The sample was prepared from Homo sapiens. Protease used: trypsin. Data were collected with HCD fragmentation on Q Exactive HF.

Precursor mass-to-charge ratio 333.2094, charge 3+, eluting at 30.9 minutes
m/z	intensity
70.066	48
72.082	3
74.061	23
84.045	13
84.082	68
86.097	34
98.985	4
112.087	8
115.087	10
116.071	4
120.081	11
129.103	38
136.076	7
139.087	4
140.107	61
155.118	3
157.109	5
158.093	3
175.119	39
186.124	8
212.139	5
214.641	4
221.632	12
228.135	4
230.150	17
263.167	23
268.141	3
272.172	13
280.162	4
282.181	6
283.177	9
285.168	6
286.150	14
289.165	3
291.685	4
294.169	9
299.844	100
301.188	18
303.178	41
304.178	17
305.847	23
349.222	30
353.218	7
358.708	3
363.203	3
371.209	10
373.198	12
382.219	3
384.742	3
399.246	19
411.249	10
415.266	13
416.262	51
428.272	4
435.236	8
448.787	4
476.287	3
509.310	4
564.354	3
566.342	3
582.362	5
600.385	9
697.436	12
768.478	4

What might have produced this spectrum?
TKAPK[+56.0262]IQR [0.90]

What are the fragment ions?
{"70.066": "Imm-P", "74.061": "a1", "84.045": "Imm-Q-NH3", "84.082": "Imm-K-NH3", "86.097": "Imm-L/I", "112.087": "Imm-R-NH3", "157.109": "y1-H2O", "158.093": "y1-NH3", "175.119": "y1", "212.139": "b2-H2O", "230.150": "b2", "283.177": "b3-H2O", "285.168": "y2-H2O", "286.150": "y2-NH3", "291.685": "b5++", "301.188": "b3", "303.178": "y2", "349.222": "y5++", "353.218": "int APK[+56.0262]", "384.742": "y6++", "416.262": "y3", "448.787": "y7++", "564.354": "b5-H2O", "582.362": "b5", "600.385": "y4", "697.436": "y5", "768.478": "y6"}

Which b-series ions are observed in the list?
b2, b3 and b5.

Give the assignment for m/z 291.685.
m/z 291.685 = b5++; the first 5 residues (TKAPK), charge 2+.

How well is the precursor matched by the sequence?
The error is -1.6 ppm relative to the theoretical m/z of 333.2099.